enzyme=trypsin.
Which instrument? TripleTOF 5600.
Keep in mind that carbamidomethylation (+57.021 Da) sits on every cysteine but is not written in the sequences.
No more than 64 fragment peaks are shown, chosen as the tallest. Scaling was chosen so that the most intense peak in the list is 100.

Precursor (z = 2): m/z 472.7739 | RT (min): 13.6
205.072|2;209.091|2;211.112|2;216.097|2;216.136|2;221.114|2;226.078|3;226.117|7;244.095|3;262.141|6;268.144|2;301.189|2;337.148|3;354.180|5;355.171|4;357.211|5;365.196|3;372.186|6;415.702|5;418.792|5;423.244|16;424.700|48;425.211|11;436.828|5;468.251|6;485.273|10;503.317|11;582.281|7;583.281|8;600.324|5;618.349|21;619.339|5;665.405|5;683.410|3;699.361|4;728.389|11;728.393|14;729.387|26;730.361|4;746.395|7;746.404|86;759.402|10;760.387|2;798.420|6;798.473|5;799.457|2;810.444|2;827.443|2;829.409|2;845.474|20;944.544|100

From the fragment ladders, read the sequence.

With a charge of 2+, the precursor at m/z 472.7739 amounts to 943.533 Da as a neutral molecule.

From the C-terminus, the y series, with water plus one proton (19.018) as its origin:
y2 262.141: +243.123 = a gap that fits D + K, or R + S (order open)
y4 503.317: +241.176 = a gap that fits K + L/I (order open)
y5 618.349: +115.032 = D
y6 746.404: +128.055 = Q
y7 845.474: +99.070 = V
Final y -> MH+: 99.07 = V

b ions: N-terminus first, starting mass one proton (1.007):
b(n) 683.410: +682.403 = a gap, left open
b(n) 798.420: +115.010 = D
Spacing between the final b ion and MH+ minus water: 128.11 = K

That gives VVQD[241.176 Da]DK; these steps do not settle the rest.

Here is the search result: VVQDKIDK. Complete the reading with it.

Gap 241.176 -> KI (241.179)
Whole peptide: calculated 943.534 Da, measured 943.533.

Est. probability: 0.99
Interpreted peaks:
m/z 262.141: y(2)
m/z 503.317: y(4)
m/z 618.349: y(5)
m/z 746.404: y(6)
m/z 845.474: y(7)
m/z 423.244: y(7)++
m/z 683.410: b(6)
m/z 798.420: b(7)
m/z 357.211: y(3)-H2O
m/z 600.324: y(5)-H2O
m/z 728.393: y(6)-H2O
m/z 729.387: y(6)-NH3
m/z 365.196: y(6)-NH3++
m/z 425.211: b(4)-NH3
m/z 665.405: b(6)-H2O
m/z 944.544: precursor
m/z 216.097: QD-CO internal
m/z 244.095: QD internal
m/z 372.186: QDK internal
m/z 485.273: QDKI internal